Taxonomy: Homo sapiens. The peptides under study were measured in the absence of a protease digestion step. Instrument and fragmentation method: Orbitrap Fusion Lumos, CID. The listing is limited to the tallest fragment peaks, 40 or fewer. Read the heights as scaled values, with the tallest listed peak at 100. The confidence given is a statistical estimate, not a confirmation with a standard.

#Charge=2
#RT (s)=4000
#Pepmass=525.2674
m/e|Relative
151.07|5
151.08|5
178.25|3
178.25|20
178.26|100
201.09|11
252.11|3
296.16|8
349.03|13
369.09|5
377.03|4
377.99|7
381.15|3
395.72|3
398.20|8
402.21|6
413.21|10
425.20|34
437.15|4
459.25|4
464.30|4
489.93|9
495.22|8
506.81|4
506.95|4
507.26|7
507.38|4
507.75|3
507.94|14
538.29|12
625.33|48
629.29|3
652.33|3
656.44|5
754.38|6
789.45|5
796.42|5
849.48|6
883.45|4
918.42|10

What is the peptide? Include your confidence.
#1 (pyro)-QIAELNHEL (almost certain)

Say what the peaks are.
296.16: b(3)+
381.15: internal NHE
398.20: y(3)+
413.21: y(7)++
425.20: b(4)+
495.22: y(4)-NH3+
538.29: b(5)+
625.33: y(5)+
652.33: b(6)+
754.38: y(6)+
918.42: b(8)+

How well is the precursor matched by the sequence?
Referenced to the computed m/z of 525.2667, the error is +1.3 ppm.

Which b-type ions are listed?
b3, b4, b5, b6 and b8.

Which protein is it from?
Ecotropic viral integration site 5 protein homolog (EVI5, O60447), residues 699 to 707.